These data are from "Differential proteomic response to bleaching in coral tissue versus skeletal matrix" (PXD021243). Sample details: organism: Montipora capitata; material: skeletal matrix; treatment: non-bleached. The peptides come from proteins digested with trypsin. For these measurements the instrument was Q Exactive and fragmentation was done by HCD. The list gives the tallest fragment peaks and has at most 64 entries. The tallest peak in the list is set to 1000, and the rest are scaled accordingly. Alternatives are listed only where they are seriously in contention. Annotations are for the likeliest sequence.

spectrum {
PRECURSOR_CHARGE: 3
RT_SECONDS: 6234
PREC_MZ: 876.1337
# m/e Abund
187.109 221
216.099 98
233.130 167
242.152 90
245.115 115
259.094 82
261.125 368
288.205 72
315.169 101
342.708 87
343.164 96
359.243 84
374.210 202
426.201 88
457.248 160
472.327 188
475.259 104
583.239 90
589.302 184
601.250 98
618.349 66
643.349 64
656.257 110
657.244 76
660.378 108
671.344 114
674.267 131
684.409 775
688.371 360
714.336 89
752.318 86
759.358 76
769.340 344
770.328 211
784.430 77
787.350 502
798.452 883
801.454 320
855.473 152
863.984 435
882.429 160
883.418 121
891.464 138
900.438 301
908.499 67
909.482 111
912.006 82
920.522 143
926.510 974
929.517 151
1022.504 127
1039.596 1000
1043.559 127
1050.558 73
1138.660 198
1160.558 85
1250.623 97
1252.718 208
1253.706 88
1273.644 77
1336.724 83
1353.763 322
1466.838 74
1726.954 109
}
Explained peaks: y_2 +LR (288.205) | y_3 +A (359.243) | y_4 +L (472.327) | y_6 +PD (684.409) | y_6^2 (342.708) | y_7 +N (798.452) | y_8 +Q (926.510) | y_9 +L (1039.596) | y_10 +V (1138.660) | y_11 +N (1252.718) | y_12 +T (1353.763) | y_13 +I (1466.838) | y_15 +PY (1726.954) | y_15^2 (863.984) | y_16^2 +I (920.522) | b_2 +SV (187.109) | b_6 (674.267) | b_7 +I (787.350) | b_8 +I (900.438) | b_10 +PY (1160.558) | b_11 +I (1273.644) | y_8-18 (908.499) | y_8-17 (909.482) | y_11-17^2 (618.349) | y_12-17 (1336.724) | y_15-17^2 (855.473) | y_16-17^2 (912.006) | b_6-18 (656.257) | b_6-17 (657.244) | b_7-18 (769.340) | b_7-17 (770.328) | b_8-18 (882.429) | b_8-17 (883.418) | a_7 (759.358) | internal TN (216.099) | internal PY-28 (233.130) | internal LQ (242.152) | internal EE (259.094) | internal PY (261.125) | internal TNV (315.169) | internal DNI (343.164) | internal IPY (374.210) | internal PYIT (475.259) | internal PYITN (589.302) | internal PYITNV (688.371)
Peptide: SVEEDNIIPYITNVLQNPDLALR (0.99)
Error: +5.4 ppm; Intensity explained: 82%; Cleavage: one end was not made by the enzyme